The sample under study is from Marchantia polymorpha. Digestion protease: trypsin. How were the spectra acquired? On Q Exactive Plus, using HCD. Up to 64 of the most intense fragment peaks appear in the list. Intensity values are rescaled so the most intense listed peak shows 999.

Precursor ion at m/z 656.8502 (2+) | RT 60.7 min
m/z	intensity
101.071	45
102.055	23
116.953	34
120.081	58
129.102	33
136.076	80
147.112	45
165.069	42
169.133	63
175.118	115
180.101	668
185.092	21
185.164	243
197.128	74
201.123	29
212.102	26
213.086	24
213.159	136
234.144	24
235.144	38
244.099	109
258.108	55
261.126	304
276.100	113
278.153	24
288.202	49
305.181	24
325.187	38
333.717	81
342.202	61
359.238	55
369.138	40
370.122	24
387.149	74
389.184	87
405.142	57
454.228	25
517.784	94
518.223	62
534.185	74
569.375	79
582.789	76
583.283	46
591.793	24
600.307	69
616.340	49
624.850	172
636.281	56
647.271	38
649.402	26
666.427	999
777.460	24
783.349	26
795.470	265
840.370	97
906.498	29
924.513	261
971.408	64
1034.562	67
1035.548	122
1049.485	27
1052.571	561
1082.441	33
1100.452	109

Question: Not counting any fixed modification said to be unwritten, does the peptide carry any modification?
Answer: Yes, record oxidation on M2.

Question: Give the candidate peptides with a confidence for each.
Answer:
#1 IM(+15.99)QEEPPLALR (near certain, 99%)

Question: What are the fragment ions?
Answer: 175.118 [y1], 288.202 [y2], 359.238 [y3], 569.375 [y5], 666.427 [y6], 333.717 [y6^2+], 795.470 [y7], 924.513 [y8], 1052.571 [y9], 600.307 [y10^2+], 261.126 [b2], 389.184 [b3], 518.223 [b4], 647.271 [b5], 649.402 [y6-17], 777.460 [y7-18], 906.498 [y8-18], 1034.562 [y9-18], 1035.548 [y9-17], 517.784 [y9-18^2+], 591.793 [y10-17^2+], 197.128 [b2-64], 325.187 [b3-64], 454.228 [b4-64], 624.850 [precursor-64^2+], 258.108 [internal QE], 276.100 [internal M(+15.99)Q], 369.138 [internal QEE-18], 387.149 [internal QEE], 405.142 [internal M(+15.99)QE], 534.185 [internal M(+15.99)QEE], 101.071 [imm(Q)], 102.055 [imm(E)]

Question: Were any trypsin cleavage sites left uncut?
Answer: It has none.

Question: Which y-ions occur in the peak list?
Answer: y1, y2, y3, y5, y6, y7, y8, y9 and y10.

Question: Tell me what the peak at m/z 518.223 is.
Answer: The m/z 518.223 peak is b4, meaning the first 4 residues (IMQE), charge 1+.